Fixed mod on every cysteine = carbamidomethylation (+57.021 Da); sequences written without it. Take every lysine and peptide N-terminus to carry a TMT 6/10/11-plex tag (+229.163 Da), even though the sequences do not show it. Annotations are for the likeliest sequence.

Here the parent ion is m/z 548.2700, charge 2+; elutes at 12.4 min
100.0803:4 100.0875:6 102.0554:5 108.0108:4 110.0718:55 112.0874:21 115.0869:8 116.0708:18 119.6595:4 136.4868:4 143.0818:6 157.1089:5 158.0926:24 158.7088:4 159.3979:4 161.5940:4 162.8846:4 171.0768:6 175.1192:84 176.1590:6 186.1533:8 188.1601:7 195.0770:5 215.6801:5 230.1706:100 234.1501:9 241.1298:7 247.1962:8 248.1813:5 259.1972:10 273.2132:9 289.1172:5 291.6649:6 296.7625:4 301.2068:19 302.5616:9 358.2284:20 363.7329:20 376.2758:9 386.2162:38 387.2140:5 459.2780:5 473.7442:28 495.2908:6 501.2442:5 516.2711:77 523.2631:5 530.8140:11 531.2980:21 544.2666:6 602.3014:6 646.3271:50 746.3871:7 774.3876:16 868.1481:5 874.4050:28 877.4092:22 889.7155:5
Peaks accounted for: 230.1706 whole tag, 175.1192 y1, 516.2711 prec-64(2+), 646.3271 b4, 386.2162 y3-64, 158.0926 y1-17, 531.2980 b3, 112.0874 imm. R-17, 301.2068 b1, 774.3876 b5, 273.2132 a1, 746.3871 a5, 157.1089 y1-18, 102.0554 imm. E, 501.2442 y4-64
Call: ATEDQM[Oxidation]R
Reliability: 0.98
Modified residues: oxidation on M6 | Formula: C40[13C]4H75N12[15N]O17S | Monoisotopic mass: 1094.5229 Da | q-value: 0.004 | Protein: Vacuolar protein sorting-associated protein 16 homolog (Vps16, Q920Q4) | Location: 669-675 | Precursor neutral mass: 1094.525 Da | Residues the ladder does not order: T2-E3

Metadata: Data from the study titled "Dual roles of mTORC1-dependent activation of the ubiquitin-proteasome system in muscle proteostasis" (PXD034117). The material is from Mus musculus. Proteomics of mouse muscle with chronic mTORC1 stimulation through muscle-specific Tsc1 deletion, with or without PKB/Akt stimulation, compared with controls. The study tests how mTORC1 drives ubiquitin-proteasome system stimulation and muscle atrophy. Conditions of this sample: material: skeletal muscle. Digestion protease: trypsin. Run on Q Exactive HF.